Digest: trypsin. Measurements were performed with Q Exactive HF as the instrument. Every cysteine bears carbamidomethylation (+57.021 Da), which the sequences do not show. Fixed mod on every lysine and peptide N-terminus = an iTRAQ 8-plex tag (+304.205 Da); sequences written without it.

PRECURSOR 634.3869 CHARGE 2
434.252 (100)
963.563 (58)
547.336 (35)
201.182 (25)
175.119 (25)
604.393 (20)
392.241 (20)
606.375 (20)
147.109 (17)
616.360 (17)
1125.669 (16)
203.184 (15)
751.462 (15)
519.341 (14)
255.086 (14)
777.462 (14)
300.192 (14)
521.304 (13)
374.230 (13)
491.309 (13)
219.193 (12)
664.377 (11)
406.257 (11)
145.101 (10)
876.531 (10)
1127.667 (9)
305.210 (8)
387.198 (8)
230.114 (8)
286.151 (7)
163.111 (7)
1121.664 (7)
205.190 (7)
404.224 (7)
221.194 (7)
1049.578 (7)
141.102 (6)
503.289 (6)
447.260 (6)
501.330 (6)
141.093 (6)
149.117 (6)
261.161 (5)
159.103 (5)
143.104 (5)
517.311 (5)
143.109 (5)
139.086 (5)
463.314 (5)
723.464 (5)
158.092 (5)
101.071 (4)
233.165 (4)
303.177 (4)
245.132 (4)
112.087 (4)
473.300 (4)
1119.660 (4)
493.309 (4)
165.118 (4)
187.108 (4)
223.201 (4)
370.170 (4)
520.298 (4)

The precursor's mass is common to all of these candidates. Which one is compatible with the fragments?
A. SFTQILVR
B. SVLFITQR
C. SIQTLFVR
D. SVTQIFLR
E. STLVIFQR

B
The matched b and y ions number 3 for A, 11 for B, 3 for C, 5 for D and 5 for E.

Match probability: 0.99
Annotated peaks:
101.07  Imm-Q
112.09  Imm-R-NH3
158.09  y1-NH3
175.12  y1
286.15  y2-NH3
303.18  y2
305.21  intact tag
387.20  y3-NH3
392.24  b1
404.22  y3
463.31  a2
473.30  b2-H2O
491.31  b2
517.31  y4
604.39  b3
664.38  y5
751.46  b4
777.46  y6
876.53  y7